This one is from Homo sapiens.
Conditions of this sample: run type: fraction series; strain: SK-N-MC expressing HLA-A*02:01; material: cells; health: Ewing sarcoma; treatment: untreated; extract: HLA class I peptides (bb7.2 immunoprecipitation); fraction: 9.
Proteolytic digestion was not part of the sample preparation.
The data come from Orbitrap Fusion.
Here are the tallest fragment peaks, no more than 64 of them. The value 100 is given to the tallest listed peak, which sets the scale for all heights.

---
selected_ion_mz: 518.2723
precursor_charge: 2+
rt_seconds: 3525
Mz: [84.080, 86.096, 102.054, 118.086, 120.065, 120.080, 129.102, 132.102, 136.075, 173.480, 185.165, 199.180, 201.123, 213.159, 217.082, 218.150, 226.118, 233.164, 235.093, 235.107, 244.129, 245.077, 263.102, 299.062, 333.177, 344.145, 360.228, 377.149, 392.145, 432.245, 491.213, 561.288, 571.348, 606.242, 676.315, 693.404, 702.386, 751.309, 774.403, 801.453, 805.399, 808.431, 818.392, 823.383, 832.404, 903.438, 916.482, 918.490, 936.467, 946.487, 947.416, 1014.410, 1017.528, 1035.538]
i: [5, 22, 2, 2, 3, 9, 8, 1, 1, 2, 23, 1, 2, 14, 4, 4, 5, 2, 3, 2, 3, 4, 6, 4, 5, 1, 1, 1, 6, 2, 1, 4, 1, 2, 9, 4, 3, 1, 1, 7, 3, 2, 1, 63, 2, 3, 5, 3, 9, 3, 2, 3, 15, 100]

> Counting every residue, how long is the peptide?
The peptide has 9 residues.

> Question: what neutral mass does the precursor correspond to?
A neutral mass of 1034.530 Da follows from (m/z − 1.00728) × 2.

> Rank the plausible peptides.
VLFDEVDKA - 99%

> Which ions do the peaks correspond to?
y2+ 218.150
y3+ 333.177
y4+ 432.245
y5+ 561.288
y6+ 676.315
y7+ 823.383
y8+ 936.467
b2+ 213.159
b3+ 360.228
b7+ 818.392
b8+ 946.487
y2-NH3+ 201.123
a2+ 185.165
a8+ 918.490
parent+ 1035.538
int DE-CO 217.082
int FD-CO 235.107
int DK 244.129
int DE 245.077
int FD 263.102
int DEV 344.145
int FDE 392.145
int FDEV 491.213
imm(K-NH3) 84.080
imm(L/I) 86.096
imm(E) 102.054
imm(F) 120.080

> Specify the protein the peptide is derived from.
Mitochondrial disaggregase (CLPB, Q9H078), residues 451 to 459.

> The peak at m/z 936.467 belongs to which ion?
Peak m/z 936.467 -> y8+: the last 8 residues (LFDEVDKA), charge 1+.

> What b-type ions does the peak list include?
b2, b3, b7 and b8.